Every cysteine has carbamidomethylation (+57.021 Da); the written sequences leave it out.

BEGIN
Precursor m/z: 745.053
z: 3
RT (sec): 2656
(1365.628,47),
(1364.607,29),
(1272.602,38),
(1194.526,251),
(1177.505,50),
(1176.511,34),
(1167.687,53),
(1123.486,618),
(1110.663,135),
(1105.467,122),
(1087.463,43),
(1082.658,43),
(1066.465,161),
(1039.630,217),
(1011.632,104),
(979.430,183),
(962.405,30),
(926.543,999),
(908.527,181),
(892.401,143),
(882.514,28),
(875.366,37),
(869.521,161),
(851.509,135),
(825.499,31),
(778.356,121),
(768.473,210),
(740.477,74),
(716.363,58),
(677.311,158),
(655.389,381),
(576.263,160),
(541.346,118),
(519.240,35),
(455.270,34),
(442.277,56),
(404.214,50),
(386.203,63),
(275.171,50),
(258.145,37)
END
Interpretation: RATLVNLTGLAGSSNTTGDEQK
Chance of being right: 99%
Close rivals: none found
Modifications: none
Elemental formula: C91H157N29O36
Monoisotopic mass: 2232.1346 Da
Bond coverage: 17 of 21
Organism: Sordaria macrospora
Precursor neutral mass: 2232.137 Da
Order taken from the database: R1-L4, Q21-K22
Matched peaks: y2 +QK at 275.171, y3 +E at 404.214, y4 +D at 519.240, y5 +G at 576.263, y6 +T at 677.311, y7 +T at 778.356, y8 +N at 892.401, y9 +S at 979.430, y10 +S at 1066.465, y11 +G at 1123.486, y12 +A at 1194.526, b4 at 442.277, b5 +V at 541.346, b6 +N at 655.389, b7 +L at 768.473, b8 +T at 869.521, b9 +G at 926.543, b10 +L at 1039.630, b11 +A at 1110.663, b12 +G at 1167.687, y2-NH3 at 258.145, y3-H2O at 386.203, y9-NH3 at 962.405, y11-H2O at 1105.467, y12-H2O at 1176.511, y12-NH3 at 1177.505, b8-H2O at 851.509, b9-H2O at 908.527, a7 at 740.477, a10 at 1011.632

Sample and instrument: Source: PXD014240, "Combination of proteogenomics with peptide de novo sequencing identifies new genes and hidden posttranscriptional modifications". Species of origin: Sordaria macrospora. Recorded for this sample: strain: R19027 (wild type); genotype: wild type; genome: PRJNA391581; material: mycelium; time: 7 days; medium: BMM liquid medium; method: trypsin digestion, pH 8. Proteins were subjected to digestion with trypsin.